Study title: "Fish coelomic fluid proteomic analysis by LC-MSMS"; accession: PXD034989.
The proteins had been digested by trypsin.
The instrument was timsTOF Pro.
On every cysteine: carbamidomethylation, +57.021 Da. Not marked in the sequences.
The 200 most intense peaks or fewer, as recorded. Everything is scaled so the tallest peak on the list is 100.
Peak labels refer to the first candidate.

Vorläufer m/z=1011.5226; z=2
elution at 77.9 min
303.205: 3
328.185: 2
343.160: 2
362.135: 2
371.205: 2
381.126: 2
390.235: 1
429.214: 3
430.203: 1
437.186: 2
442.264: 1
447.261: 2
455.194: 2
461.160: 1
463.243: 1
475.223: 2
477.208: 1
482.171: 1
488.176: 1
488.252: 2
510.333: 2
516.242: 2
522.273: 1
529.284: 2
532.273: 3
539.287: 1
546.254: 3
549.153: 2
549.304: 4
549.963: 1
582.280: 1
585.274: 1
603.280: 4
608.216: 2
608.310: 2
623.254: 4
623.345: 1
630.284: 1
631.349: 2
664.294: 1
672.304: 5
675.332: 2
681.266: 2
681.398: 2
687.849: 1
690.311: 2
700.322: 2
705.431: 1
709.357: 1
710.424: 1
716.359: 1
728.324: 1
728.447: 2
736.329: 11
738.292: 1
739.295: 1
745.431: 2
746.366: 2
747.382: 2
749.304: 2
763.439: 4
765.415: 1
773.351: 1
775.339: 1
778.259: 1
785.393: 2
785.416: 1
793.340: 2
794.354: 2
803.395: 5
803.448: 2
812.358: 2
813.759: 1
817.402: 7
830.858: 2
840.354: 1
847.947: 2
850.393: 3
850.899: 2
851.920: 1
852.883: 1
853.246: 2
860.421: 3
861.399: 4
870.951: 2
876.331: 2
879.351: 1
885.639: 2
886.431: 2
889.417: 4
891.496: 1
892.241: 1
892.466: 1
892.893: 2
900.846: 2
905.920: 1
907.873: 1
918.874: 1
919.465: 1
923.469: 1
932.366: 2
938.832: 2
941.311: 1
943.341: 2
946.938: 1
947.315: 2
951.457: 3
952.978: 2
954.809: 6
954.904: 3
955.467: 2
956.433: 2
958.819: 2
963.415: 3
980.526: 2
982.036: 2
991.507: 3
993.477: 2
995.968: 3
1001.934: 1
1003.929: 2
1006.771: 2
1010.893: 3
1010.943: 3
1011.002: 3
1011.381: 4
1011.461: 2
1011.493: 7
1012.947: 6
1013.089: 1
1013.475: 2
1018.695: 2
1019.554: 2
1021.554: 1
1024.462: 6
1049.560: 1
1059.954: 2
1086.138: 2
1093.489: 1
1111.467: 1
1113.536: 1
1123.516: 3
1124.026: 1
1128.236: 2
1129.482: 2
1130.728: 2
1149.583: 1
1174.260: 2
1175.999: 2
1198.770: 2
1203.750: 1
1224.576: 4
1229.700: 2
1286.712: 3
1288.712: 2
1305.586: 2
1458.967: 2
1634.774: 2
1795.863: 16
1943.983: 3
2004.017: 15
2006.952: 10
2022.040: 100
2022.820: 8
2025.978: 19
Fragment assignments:
* 303.205 = y_3
* 549.304 = y_5
* 763.439 = y_7
* 891.496 = y_8
* 1019.554 = y_9
* 1229.700 = y_11
* 1286.712 = y_12
* 1795.863 = y_16
* 390.235 = b_3
* 736.329 = b_6
* 793.340 = b_7
* 532.273 = y_5-NH3
* 745.431 = y_7-H2O
* 889.417 = y_16-H2O++
* 775.339 = b_7-H2O
* 1113.536 = b_10-H2O
* 2022.040 = precursor
Suggested sequence: LLYCGEGPIQQTLM(+15.99)VVGK
How sure: 0.90
Lower-ranked matches: none close
Mods: oxidation on M14 | Elemental formula: C89H148N22O27S2 | Matched intensity: 32% | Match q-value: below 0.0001 | Order not shown by the fragments: C4-E6, P8-I9, T12-L13, M14-V15, V16-K18